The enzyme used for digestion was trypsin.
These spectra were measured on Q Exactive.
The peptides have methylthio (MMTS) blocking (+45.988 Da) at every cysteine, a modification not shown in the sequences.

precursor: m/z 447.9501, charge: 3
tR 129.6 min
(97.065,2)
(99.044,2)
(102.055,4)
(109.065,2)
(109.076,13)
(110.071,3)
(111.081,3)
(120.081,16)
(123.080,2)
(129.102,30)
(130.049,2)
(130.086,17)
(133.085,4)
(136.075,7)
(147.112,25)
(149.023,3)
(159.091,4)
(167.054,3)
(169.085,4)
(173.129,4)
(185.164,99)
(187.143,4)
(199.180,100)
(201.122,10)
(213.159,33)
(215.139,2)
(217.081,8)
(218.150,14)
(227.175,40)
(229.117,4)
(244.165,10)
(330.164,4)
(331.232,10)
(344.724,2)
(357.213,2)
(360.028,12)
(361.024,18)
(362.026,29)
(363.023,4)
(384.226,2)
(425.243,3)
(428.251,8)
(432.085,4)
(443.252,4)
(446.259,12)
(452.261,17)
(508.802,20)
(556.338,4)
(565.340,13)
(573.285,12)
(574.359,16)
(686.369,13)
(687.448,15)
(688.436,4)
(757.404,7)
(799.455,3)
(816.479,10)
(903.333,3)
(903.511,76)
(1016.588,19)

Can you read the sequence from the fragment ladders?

The precursor m/z of 447.9501 at charge 3+ translates to a neutral mass of 1340.828 Da.

With water plus a proton (19.018) as the starting point, the y ladder from the C-terminus reads:
y1 147.112: +128.094 = K
y2 218.150: +71.038 = A
y3 331.232: +113.082 = L/I
y4 446.259: +115.027 = D
y5 574.359: +128.100 = K
y6 687.448: +113.089 = L/I
y7 816.479: +129.031 = E
y8 903.511: +87.032 = S
y9 1016.588: +113.077 = L/I
Beyond the last y ion, up to the whole peptide (MH+): 325.25 = an open gap

Reading, N- to C-terminus: [gap 325.25]LSELKDLAK (unresolved stretches are given as masses). L stands for leucine or isoleucine, which have the same mass.

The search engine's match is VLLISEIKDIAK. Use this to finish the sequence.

The gap of 325.25 is VLL, calculated 325.237.
Calculated mass 1340.828 Da; observed 1340.828 Da.

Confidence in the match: 99%
Ion assignments:
102.06 immonium E
129.10 y(1)-H2O
130.09 y(1)-NH3
147.11 y(1)
185.16 a(2)
199.18 int LL-CO
201.12 y(2)-NH3
213.16 b(2)
217.08 int SE
218.15 y(2)
227.18 int LL
229.12 int DI
330.16 int ISE
331.23 y(3)
357.21 int IKD
428.25 y(4)-H2O
443.25 y(8)-H2O++
446.26 y(4)
452.26 y(8)++
508.80 y(9)++
556.34 y(5)-H2O
565.34 y(10)++
574.36 y(5)
687.45 y(6)
799.46 y(7)-NH3
816.48 y(7)
903.51 y(8)
1016.59 y(9)